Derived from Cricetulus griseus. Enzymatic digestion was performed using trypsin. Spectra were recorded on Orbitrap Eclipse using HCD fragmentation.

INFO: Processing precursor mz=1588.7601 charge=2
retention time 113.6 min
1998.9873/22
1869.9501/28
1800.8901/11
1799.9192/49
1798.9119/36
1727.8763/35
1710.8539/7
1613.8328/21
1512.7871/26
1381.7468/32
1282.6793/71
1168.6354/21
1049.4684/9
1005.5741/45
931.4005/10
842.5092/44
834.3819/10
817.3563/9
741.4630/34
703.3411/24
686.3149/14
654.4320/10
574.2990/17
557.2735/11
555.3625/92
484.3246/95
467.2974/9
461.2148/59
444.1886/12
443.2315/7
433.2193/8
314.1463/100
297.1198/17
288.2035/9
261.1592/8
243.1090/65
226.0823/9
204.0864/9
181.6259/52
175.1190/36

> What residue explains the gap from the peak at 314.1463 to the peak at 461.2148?
gap=147.0685; residue=phenylalanine (F); residue mass=147.0684

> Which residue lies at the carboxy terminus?
Residue: arginine (R).

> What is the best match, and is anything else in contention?
NQAFIEMNTEEAANTMVNYYTSVAPVLR
Assignment confidence: 99%

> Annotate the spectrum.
{"175.12": "y1", "226.08": "b2-17", "243.11": "b2", "261.16": "int FI", "288.20": "y2", "297.12": "b3-17", "314.15": "b3", "433.22": "a4", "444.19": "b4-17", "461.21": "b4", "467.30": "y4-17", "484.32": "y4", "555.36": "y5", "557.27": "b5-17", "574.30": "b5", "654.43": "y6", "686.31": "b6-17", "703.34": "b6", "741.46": "y7", "817.36": "b7-17", "834.38": "b7", "842.51": "y8", "931.40": "b8-17", "1005.57": "y9", "1049.47": "b9", "1168.64": "y10", "1282.68": "y11", "1381.75": "y12", "1512.79": "y13", "1613.83": "y14", "1710.85": "y15-17", "1727.88": "y15", "1798.91": "y16", "1799.92": "y16 isotope", "1869.95": "y17", "1998.99": "y18"}

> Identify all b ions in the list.
b2, b3, b4, b5, b6, b7 and b9.

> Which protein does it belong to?
Polypyrimidine tract-binding protein 1 (LOC113838085, A0A8C2LBW3), residues 94 to 121 (not unique: other genes encoding it, 7).

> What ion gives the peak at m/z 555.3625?
It is y5 at m/z 555.3625: the last 5 residues (APVLR), charge 1+.